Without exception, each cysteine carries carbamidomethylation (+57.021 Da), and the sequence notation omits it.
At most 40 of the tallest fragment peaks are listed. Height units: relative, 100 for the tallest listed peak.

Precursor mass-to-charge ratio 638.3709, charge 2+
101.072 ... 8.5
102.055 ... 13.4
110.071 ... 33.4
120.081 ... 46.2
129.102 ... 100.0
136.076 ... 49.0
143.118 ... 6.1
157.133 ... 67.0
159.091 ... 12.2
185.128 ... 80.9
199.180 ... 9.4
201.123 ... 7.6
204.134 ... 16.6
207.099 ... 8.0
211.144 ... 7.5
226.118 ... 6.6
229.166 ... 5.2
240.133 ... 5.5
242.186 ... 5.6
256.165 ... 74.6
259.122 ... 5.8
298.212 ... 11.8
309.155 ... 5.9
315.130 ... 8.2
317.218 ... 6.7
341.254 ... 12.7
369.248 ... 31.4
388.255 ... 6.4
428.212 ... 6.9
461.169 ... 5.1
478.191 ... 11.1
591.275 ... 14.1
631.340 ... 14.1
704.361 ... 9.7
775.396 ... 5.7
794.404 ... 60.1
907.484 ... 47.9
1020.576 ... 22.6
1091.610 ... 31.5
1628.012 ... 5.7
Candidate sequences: {"ALALIYNEALKG": "confident, 99%"}
Formula: C59H98N14O17
Monoisotopic mass: 1274.7234 Da
Share of listed intensity explained: 65%
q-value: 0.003
Source protein: Protein S100-A6 (S100A6, P06703)
Position in protein: 79-90
Precursor neutral mass: 1274.727 Da
Assignments:
| m/z | ion |
|---|---|
| 102.06 | imm E |
| 136.08 | imm Y |
| 157.13 | a2 |
| 185.13 | b2 |
| 204.13 | y2 |
| 242.19 | int LK |
| 256.17 | b3 |
| 298.21 | int LAL |
| 315.13 | int NEA |
| 317.22 | y3 |
| 341.25 | a4 |
| 369.25 | b4 |
| 388.26 | y4 |
| 428.21 | int NEAL |
| 478.19 | int YNEA |
| 631.34 | y6 |
| 794.40 | y7 |
| 907.48 | y8 |
| 1020.58 | y9 |
| 1091.61 | y10 |

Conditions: Organism of origin: Homo sapiens. Conditions of this sample: material: jejunum biopsy tissue; extract: peptides, guanidine HCl homogenate, acetonitrile precipitation, HLB solid phase extraction, reduced and alkylated. No enzymatic digestion preceded the measurement of these peptides. The instrument was Q Exactive.